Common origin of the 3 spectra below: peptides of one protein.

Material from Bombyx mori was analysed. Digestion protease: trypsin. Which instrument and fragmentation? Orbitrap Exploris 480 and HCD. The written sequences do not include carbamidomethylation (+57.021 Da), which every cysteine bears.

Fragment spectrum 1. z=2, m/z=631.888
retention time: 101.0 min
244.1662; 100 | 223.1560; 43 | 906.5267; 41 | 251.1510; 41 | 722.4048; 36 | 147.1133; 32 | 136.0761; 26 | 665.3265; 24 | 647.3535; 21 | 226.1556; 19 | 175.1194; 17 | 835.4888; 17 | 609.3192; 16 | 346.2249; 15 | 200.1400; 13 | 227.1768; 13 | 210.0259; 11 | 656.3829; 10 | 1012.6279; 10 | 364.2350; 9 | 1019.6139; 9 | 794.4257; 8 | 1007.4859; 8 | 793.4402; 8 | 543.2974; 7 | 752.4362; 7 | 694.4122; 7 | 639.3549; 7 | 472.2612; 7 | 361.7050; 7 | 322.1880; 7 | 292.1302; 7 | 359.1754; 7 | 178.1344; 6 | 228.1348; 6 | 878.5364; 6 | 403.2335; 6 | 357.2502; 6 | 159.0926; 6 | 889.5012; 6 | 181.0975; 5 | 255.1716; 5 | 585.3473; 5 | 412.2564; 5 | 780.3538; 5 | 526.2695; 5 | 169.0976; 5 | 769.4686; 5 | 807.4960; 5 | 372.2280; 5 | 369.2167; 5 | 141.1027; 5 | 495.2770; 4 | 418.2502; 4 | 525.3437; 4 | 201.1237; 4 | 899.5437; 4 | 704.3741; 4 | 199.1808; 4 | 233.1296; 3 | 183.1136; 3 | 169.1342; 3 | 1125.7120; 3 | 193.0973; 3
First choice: HLLMNLLAIPK (99%)
Fragment annotation:
244.1662; 100 <y_2> | 223.1560; 43 <a_2> | 906.5267; 41 <b_8> | 251.1510; 41 <b_2> | 722.4048; 36 <b_6> | 147.1133; 32 <y_1> | 136.0761; 26 <unassigned> | 665.3265; 24 <unassigned> | 647.3535; 21 <unassigned> | 226.1556; 19 <y_2-H2O> | 175.1194; 17 <unassigned> | 835.4888; 17 <b_7> | 609.3192; 16 <b_5> | 346.2249; 15 <b_3-H2O> | 200.1400; 13 <internal NL-CO> | 227.1768; 13 <internal LL> | 210.0259; 11 <unassigned> | 656.3829; 10 <unassigned> | 1012.6279; 10 <y_9> | 364.2350; 9 <b_3> | 1019.6139; 9 <b_9> | 794.4257; 8 <unassigned> | 1007.4859; 8 <unassigned> | 793.4402; 8 <unassigned> | 543.2974; 7 <unassigned> | 752.4362; 7 <unassigned> | 694.4122; 7 <a_6> | 639.3549; 7 <unassigned> | 472.2612; 7 <internal LLMN> | 361.7050; 7 <b_6^2+> | 322.1880; 7 <unassigned> | 292.1302; 7 <unassigned> | 359.1754; 7 <internal LMN> | 178.1344; 6 <unassigned> | 228.1348; 6 <internal NL> | 878.5364; 6 <a_8> | 403.2335; 6 <unassigned> | 357.2502; 6 <y_3> | 159.0926; 6 <unassigned> | 889.5012; 6 <b_8-NH3> | 181.0975; 5 <unassigned> | 255.1716; 5 <unassigned> | 585.3473; 5 <unassigned> | 412.2564; 5 <internal NLLA> | 780.3538; 5 <unassigned> | 526.2695; 5 <unassigned> | 169.0976; 5 <unassigned> | 769.4686; 5 <unassigned> | 807.4960; 5 <a_7> | 372.2280; 5 <unassigned> | 369.2167; 5 <unassigned> | 141.1027; 5 <unassigned> | 495.2770; 4 <b_4> | 418.2502; 4 <b_7^2+> | 525.3437; 4 <unassigned> | 201.1237; 4 <unassigned> | 899.5437; 4 <y_8> | 704.3741; 4 <unassigned> | 199.1808; 4 <internal LL-CO> | 233.1296; 3 <unassigned> | 183.1136; 3 <unassigned> | 169.1342; 3 <unassigned> | 1125.7120; 3 <y_10> | 193.0973; 3 <unassigned>

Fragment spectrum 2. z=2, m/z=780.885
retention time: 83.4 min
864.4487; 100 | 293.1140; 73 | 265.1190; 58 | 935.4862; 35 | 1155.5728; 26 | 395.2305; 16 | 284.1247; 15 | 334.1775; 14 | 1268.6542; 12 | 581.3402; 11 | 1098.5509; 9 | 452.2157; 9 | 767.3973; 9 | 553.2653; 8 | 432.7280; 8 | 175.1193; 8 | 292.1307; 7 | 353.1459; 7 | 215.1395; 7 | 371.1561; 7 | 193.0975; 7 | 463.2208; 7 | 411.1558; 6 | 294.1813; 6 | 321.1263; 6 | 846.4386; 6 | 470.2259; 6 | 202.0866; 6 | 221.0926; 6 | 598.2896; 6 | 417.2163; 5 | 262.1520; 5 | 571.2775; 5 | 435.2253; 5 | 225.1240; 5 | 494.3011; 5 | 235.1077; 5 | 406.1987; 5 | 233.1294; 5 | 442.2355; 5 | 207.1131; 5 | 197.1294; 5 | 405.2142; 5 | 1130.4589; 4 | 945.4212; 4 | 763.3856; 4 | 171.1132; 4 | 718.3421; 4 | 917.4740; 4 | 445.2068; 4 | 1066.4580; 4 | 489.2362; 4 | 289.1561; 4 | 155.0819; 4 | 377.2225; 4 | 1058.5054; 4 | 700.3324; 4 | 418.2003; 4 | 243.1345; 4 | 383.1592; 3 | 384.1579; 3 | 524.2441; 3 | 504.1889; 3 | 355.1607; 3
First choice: YELGYAPGESVTFK (99%)
Fragment annotation:
864.4487; 100 <y_8> | 293.1140; 73 <b_2> | 265.1190; 58 <a_2> | 935.4862; 35 <y_9> | 1155.5728; 26 <y_11> | 395.2305; 16 <y_3> | 284.1247; 15 <internal PGE> | 334.1775; 14 <internal LGY> | 1268.6542; 12 <y_12> | 581.3402; 11 <unassigned> | 1098.5509; 9 <y_10> | 452.2157; 9 <unassigned> | 767.3973; 9 <y_7> | 553.2653; 8 <unassigned> | 432.7280; 8 <y_8^2+> | 175.1193; 8 <unassigned> | 292.1307; 7 <internal GYA> | 353.1459; 7 <unassigned> | 215.1395; 7 <internal EL-CO> | 371.1561; 7 <internal PGES> | 193.0975; 7 <internal GY-CO> | 463.2208; 7 <b_4> | 411.1558; 6 <unassigned> | 294.1813; 6 <y_2> | 321.1263; 6 <unassigned> | 846.4386; 6 <y_8-H2O> | 470.2259; 6 <internal PGESV> | 202.0866; 6 <unassigned> | 221.0926; 6 <internal GY> | 598.2896; 6 <unassigned> | 417.2163; 5 <unassigned> | 262.1520; 5 <unassigned> | 571.2775; 5 <internal PGESVT> | 435.2253; 5 <a_4> | 225.1240; 5 <internal EL-H2O> | 494.3011; 5 <y_4> | 235.1077; 5 <internal YA> | 406.1987; 5 <b_3> | 233.1294; 5 <unassigned> | 442.2355; 5 <unassigned> | 207.1131; 5 <internal YA-CO> | 197.1294; 5 <unassigned> | 405.2142; 5 <internal LGYA> | 1130.4589; 4 <unassigned> | 945.4212; 4 <unassigned> | 763.3856; 4 <unassigned> | 171.1132; 4 <internal LG> | 718.3421; 4 <unassigned> | 917.4740; 4 <y_9-H2O> | 445.2068; 4 <b_4-H2O> | 1066.4580; 4 <unassigned> | 489.2362; 4 <unassigned> | 289.1561; 4 <unassigned> | 155.0819; 4 <internal PG> | 377.2225; 4 <y_3-H2O> | 1058.5054; 4 <unassigned> | 700.3324; 4 <unassigned> | 418.2003; 4 <unassigned> | 243.1345; 4 <internal EL> | 383.1592; 3 <unassigned> | 384.1579; 3 <unassigned> | 524.2441; 3 <unassigned> | 504.1889; 3 <unassigned> | 355.1607; 3 <internal APGE>

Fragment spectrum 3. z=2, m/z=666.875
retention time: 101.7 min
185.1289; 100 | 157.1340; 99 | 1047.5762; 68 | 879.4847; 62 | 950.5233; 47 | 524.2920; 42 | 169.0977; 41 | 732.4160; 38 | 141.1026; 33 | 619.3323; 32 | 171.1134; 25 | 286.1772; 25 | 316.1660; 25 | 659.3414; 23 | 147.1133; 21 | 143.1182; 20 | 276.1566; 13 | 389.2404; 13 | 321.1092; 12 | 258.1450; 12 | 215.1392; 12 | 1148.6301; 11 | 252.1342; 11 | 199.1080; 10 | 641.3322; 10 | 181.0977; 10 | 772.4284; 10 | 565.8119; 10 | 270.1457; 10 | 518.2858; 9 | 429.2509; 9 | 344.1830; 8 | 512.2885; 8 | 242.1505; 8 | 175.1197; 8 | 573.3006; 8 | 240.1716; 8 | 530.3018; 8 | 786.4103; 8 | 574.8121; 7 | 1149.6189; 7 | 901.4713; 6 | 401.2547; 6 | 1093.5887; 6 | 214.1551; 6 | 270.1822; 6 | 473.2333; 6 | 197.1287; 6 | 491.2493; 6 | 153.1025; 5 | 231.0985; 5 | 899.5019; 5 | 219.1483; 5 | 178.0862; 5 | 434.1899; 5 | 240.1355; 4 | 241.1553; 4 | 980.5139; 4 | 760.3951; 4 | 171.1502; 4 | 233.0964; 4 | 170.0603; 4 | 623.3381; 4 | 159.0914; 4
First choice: ALTPAFLTEIEK (99%)
Fragment annotation:
185.1289; 100 <b_2> | 157.1340; 99 <a_2> | 1047.5762; 68 <y_9> | 879.4847; 62 <y_7> | 950.5233; 47 <y_8> | 524.2920; 42 <y_9^2+> | 169.0977; 41 <internal PA> | 732.4160; 38 <y_6> | 141.1026; 33 <internal PA-CO> | 619.3323; 32 <y_5> | 171.1134; 25 <internal TP-CO> | 286.1772; 25 <b_3> | 316.1660; 25 <internal PAF> | 659.3414; 23 <internal PAFLTE> | 147.1133; 21 <y_1> | 143.1182; 20 <unassigned> | 276.1566; 13 <y_2> | 389.2404; 13 <y_3> | 321.1092; 12 <unassigned> | 258.1450; 12 <y_2-H2O> | 215.1392; 12 <internal LT> | 1148.6301; 11 <y_10> | 252.1342; 11 <internal TPA-H2O> | 199.1080; 10 <internal TP> | 641.3322; 10 <unassigned> | 181.0977; 10 <internal TP-H2O> | 772.4284; 10 <unassigned> | 565.8119; 10 <y_10-H2O^2+> | 270.1457; 10 <internal TPA> | 518.2858; 9 <y_4> | 429.2509; 9 <internal PAFL> | 344.1830; 8 <internal LTE> | 512.2885; 8 <unassigned> | 242.1505; 8 <unassigned> | 175.1197; 8 <unassigned> | 573.3006; 8 <unassigned> | 240.1716; 8 <unassigned> | 530.3018; 8 <internal PAFLT> | 786.4103; 8 <unassigned> | 574.8121; 7 <y_10^2+> | 1149.6189; 7 <unassigned> | 901.4713; 6 <unassigned> | 401.2547; 6 <unassigned> | 1093.5887; 6 <unassigned> | 214.1551; 6 <unassigned> | 270.1822; 6 <unassigned> | 473.2333; 6 <unassigned> | 197.1287; 6 <internal LT-H2O> | 491.2493; 6 <internal FLTE> | 153.1025; 5 <unassigned> | 231.0985; 5 <internal TE> | 899.5019; 5 <unassigned> | 219.1483; 5 <unassigned> | 178.0862; 5 <unassigned> | 434.1899; 5 <unassigned> | 240.1355; 4 <unassigned> | 241.1553; 4 <unassigned> | 980.5139; 4 <unassigned> | 760.3951; 4 <unassigned> | 171.1502; 4 <unassigned> | 233.0964; 4 <unassigned> | 170.0603; 4 <unassigned> | 623.3381; 4 <unassigned> | 159.0914; 4 <unassigned>

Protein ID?
NADH dehydrogenase [ubiquinone] 1 alpha subcomplex subunit 10, mitochondrial (101745480, A0A8R2ALS2).

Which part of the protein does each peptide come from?
ALTPAFLTEIEK (253-264), HLLMNLLAIPK (337-347), YELGYAPGESVTFK (375-388).

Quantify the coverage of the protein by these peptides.
Sequence coverage: 37/398 residues, 9%.